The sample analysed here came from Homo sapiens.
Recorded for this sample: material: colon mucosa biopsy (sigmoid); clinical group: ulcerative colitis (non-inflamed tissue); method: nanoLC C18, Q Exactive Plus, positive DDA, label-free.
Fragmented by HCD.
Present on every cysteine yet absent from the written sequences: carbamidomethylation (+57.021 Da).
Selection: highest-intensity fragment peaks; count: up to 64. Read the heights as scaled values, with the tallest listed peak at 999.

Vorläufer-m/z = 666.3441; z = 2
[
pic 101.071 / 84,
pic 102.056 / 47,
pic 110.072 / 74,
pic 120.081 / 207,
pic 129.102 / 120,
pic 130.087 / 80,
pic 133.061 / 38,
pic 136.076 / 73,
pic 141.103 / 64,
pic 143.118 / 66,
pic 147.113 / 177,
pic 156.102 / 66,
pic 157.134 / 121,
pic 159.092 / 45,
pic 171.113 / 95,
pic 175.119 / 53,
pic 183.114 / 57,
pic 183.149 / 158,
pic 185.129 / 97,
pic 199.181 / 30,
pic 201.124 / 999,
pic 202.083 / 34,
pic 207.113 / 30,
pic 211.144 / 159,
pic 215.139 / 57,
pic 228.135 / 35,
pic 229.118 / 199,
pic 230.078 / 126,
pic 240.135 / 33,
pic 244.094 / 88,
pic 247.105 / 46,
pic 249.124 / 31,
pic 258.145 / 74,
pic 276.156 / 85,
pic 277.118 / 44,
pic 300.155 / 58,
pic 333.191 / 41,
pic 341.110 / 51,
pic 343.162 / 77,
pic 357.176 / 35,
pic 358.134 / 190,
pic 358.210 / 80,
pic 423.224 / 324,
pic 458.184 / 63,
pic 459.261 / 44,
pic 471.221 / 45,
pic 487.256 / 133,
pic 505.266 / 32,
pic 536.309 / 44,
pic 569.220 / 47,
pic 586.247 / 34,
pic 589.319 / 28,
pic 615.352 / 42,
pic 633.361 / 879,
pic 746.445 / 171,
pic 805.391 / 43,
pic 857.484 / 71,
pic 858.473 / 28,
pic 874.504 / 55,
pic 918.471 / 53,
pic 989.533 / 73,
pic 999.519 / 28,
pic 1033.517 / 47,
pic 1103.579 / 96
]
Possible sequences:
1. DINDQIPIFEK (0.99)
Modifications: none
Molecular formula: C60H94N14O20
Explained intensity: 78%
Measured neutral mass: 1330.674 Da
Matched peaks: 147.11 y1 +K, 276.16 y2 +E, 423.22 y3 +F, 536.31 y4 +I, 633.36 y5 +P, 746.45 y6 +I, 874.50 y7 +Q, 989.53 y8 +D, 1103.58 y9 +N, 229.12 b2 +DI, 343.16 b3 +N, 458.18 b4 +D, 586.25 b5 +Q, 129.10 y1-H2O, 130.09 y1-NH3, 258.15 y2-H2O, 615.35 y5-H2O, 857.48 y7-NH3, 569.22 b5-NH3, 201.12 a2, 183.15 internal IP-CO, 202.08 internal ND-CO, 211.14 internal IP, 228.14 internal IN, 230.08 internal ND, 244.09 internal DQ, 249.12 internal FE-CO, 277.12 internal FE, 357.18 internal DQI, 358.13 internal NDQ, 358.21 internal PIF, 471.22 internal INDQ, 487.26 internal PIFE, 101.07 Imm-Q, 102.06 Imm-E, 120.08 Imm-F